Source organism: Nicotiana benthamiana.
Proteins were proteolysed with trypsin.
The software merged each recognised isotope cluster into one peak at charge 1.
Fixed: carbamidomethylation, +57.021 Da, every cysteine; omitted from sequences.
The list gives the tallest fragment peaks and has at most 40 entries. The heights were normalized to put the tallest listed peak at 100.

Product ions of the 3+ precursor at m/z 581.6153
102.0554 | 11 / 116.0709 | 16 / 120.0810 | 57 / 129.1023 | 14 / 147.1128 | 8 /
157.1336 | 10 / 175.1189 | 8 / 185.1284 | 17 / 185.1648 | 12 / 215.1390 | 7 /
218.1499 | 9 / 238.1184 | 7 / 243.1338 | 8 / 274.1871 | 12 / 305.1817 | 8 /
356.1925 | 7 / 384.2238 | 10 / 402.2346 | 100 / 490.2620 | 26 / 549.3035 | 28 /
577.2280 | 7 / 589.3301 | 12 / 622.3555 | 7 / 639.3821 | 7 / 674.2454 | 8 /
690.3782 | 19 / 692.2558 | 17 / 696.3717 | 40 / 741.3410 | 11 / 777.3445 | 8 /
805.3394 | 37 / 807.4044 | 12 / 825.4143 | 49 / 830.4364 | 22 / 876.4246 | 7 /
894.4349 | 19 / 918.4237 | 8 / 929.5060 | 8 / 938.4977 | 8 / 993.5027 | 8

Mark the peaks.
{"147.1128": "y1", "218.1499": "y2", "305.1817": "y3", "402.2346": "y4", "549.3035": "y5", "696.3717": "y6", "825.4143": "y7", "938.4977": "y8", "577.2280": "b5", "692.2558": "b6", "805.3394": "b7", "918.4237": "b8", "129.1023": "y1-H2O", "384.2238": "y4-H2O", "807.4044": "y7-H2O", "674.2454": "b6-H2O", "741.3410": "b7-CH4SO", "777.3445": "a7", "215.1390": "int LE-CO", "243.1338": "int LE", "102.0554": "imm(E)", "120.0810": "imm(F)"}

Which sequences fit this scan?
GKM(+15.99)EDDLLEFFPSAK (confidence 99%)